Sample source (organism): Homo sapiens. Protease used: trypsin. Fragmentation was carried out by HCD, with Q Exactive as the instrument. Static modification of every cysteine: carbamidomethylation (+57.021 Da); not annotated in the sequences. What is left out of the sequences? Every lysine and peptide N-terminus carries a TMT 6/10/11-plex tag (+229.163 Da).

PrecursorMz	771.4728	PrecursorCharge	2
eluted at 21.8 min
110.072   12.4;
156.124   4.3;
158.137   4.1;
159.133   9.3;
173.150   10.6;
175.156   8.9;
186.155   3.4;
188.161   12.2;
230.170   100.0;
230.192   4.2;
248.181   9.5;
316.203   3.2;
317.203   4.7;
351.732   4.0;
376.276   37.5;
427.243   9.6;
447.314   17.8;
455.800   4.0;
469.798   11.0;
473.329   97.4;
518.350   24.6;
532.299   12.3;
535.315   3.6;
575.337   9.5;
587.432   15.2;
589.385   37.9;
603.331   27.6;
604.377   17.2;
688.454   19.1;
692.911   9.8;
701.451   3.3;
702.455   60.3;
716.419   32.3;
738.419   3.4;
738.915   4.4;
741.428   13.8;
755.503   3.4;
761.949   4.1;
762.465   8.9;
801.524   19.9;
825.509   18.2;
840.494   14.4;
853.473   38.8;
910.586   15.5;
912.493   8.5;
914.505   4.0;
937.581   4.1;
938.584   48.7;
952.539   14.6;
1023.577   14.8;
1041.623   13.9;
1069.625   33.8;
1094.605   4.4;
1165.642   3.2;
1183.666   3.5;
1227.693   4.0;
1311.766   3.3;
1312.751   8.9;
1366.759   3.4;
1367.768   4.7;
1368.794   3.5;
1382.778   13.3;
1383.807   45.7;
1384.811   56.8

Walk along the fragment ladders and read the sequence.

Precursor (2+) at m/z 771.4728: neutral mass 1540.931 Da.

y-ion series, C-terminus onward, starting at 19.018 (water plus a proton):
y1 376.276: +357.258 = K(+229.16)
y2 473.329: +97.053 = P
y4 741.428: +268.099 = a gap (could be H + M, in either order)
y5 840.494: +99.066 = V
From the last y ion to the intact peptide (MH+): 701.44 = a gap (could be D + K(+229.16), after taking off the terminal +229.16, in either order)

b ladder as read from the N-terminus, with a proton (1.007) as the base:
b1 587.432: +586.425 = K(+229.16) with the terminal +229.16
b2 702.455: +115.023 = D
b3 801.524: +99.069 = V
b4 938.584: +137.060 = H
b5 1069.625: +131.041 = M
MH+ less water exceeds the last b ion by 454.30, corresponding to a gap (could be K(+229.16) + P, in either order)

KDVHMPK matches; calculated mass 1540.937 Da.

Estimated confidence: 0.99
Peak labels:
- 376.28: y1
- 473.33: y2
- 741.43: y4
- 840.49: y5
- 587.43: b1
- 702.46: b2
- 801.52: b3
- 938.58: b4
- 469.80: b4²⁺
- 1069.63: b5
- 535.32: b5²⁺
- 910.59: a4
- 1041.62: a5
- 762.47: precursor-H2O²⁺
- 110.07: immonium H
- 230.17: tag ion